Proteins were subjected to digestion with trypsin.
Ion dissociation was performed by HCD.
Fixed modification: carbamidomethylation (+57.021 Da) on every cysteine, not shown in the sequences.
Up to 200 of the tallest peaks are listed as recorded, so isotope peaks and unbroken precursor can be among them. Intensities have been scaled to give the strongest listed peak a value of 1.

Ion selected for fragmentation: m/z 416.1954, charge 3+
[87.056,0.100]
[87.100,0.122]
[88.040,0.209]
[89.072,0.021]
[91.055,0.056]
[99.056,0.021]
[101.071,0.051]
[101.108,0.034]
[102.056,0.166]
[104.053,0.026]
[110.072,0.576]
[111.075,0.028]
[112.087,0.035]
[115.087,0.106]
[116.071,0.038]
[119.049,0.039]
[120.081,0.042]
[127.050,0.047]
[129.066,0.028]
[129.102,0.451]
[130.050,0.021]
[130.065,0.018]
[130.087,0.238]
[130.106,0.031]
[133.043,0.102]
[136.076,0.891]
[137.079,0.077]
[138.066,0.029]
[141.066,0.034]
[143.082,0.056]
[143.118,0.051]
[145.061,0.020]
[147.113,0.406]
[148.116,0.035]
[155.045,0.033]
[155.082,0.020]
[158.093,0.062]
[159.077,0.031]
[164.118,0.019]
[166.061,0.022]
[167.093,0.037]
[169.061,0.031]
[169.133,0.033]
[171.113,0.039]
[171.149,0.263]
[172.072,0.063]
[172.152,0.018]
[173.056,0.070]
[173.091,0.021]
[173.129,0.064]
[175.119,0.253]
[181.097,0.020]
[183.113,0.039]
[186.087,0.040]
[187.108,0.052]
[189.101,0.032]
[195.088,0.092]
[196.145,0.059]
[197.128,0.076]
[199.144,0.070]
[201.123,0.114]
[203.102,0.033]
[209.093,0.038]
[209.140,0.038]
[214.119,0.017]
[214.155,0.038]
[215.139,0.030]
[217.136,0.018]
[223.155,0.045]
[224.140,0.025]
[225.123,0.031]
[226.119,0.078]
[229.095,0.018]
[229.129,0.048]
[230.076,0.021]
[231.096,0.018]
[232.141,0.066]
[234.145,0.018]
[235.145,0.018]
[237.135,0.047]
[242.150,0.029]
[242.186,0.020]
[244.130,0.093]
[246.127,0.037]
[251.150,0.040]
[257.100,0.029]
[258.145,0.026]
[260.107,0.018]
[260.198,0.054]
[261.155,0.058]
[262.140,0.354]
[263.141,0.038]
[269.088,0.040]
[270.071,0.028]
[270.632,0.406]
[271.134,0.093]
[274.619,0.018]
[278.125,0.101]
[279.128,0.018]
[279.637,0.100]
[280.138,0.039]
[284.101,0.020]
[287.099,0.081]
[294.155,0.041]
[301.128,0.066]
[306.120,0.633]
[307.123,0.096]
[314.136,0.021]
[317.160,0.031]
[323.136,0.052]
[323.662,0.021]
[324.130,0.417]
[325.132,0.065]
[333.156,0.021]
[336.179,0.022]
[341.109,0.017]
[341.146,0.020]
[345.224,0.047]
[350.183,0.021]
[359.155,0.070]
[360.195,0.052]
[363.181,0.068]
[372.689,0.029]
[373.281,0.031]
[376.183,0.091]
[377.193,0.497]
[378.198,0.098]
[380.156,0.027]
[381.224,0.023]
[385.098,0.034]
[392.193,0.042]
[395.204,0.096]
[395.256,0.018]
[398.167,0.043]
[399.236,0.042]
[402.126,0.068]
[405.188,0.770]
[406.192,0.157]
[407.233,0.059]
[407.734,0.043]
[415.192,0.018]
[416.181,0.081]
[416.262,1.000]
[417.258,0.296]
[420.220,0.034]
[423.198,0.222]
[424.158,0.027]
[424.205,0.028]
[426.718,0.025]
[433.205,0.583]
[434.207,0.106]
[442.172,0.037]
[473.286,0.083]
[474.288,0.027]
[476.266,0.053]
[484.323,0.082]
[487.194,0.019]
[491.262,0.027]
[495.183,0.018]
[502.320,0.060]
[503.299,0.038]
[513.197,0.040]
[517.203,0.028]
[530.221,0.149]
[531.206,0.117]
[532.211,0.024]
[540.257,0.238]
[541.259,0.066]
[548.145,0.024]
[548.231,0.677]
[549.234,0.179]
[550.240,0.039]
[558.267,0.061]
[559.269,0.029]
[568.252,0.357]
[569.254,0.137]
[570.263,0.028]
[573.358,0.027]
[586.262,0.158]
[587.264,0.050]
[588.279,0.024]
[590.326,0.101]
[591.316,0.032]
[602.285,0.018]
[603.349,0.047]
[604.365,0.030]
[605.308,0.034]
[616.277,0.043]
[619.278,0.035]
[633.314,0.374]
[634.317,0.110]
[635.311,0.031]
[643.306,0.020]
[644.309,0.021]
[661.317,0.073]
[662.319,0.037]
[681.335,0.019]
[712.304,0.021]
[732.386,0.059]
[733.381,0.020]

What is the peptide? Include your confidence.
EGHVYLDGNDK
Confidence in the match: 0.99

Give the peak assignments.
87.056 imm N, 88.040 imm D, 101.108 imm K, 102.056 a1, 110.072 imm H, 111.075 imm H iso1, 129.102 y1-18, 130.087 y1-17, 136.076 imm Y, 137.079 imm Y iso1, 145.061 internal DG-28, 147.113 y1, 148.116 y1 iso1, 159.077 a2, 167.093 internal GH-28, 169.061 b2-18, 172.072 internal GN, 173.056 internal DG, 195.088 internal GH, 209.140 internal HV-28, 230.076 internal ND, 235.145 internal VY-28, 237.135 internal HV, 244.130 y2-18, 262.140 y2, 263.141 internal VY, 274.619 y5^2+, 287.099 internal DGN, 294.155 internal GHV, 306.120 b3-18, 307.123 b3-18 iso1, 324.130 b3, 325.132 b3 iso1, 359.155 y3-17, 376.183 y3, 395.204 a4, 402.126 internal DGND, 405.188 b4-18, 406.192 b4-18 iso1, 415.192 y4-18, 423.198 b4, 424.205 b4 iso1, 433.205 y4, 434.207 y4 iso1, 530.221 y5-18, 531.206 y5-17, 532.211 y5-17 iso1, 548.231 y5, 549.234 y5 iso1, 550.240 y5 iso2, 558.267 a5, 559.269 a5 iso1, 568.252 b5-18, 569.254 b5-18 iso1, 586.262 b5, 587.264 b5 iso1, 643.306 y6-18, 661.317 y6, 662.319 y6 iso1, 681.335 b6-18

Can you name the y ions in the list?
y1, y2, y3, y4, y5 and y6.

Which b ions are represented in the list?
b3, b4 and b5.